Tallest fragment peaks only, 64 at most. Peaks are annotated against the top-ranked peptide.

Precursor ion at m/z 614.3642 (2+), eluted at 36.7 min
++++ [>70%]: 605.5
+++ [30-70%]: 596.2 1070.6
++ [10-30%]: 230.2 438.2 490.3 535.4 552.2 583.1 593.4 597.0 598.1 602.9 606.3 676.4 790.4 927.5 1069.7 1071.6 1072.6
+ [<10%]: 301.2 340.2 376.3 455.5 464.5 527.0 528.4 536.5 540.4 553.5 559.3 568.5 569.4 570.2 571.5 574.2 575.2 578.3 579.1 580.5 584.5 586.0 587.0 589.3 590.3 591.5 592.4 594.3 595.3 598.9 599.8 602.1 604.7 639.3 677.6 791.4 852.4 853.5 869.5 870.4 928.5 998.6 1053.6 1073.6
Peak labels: y1+ +K(tmt) = 376.3 | y2+ +N = 490.3 | y3+ +V = 589.3 | y4+ +S = 676.4 | y5+ +N = 790.4 | y6+ +H = 927.5 | b1+ +(tmt)-A = 301.2 | b2+ +H = 438.2 | b3+ +N = 552.2 | b4+ +S = 639.3 | b6+ +VN = 852.4 | b3-NH3+ = 535.4 | prec-H2O++ = 605.5 | b3-NH3+ iso1 = 536.5 | y5+ iso1 = 791.4 | y6+ iso1 = 928.5
Candidate peptides: {"(tmt)-AHNSVNK(tmt)": 0.99}
Chemical formula: C47[13C]8H92N14[15N]2O15; Calculated monoisotopic mass: 1226.7137 Da; Error: +0.1 ppm; From protein: Msx2-interacting protein (SPEN, Q96T58)

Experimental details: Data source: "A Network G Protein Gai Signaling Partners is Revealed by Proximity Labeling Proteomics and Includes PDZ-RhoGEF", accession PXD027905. Sample origin: Homo sapiens. Digestion enzyme: trypsin. Run on Orbitrap Fusion, fragmented with CID. Fragment m/z values are accurate only to about 0.5.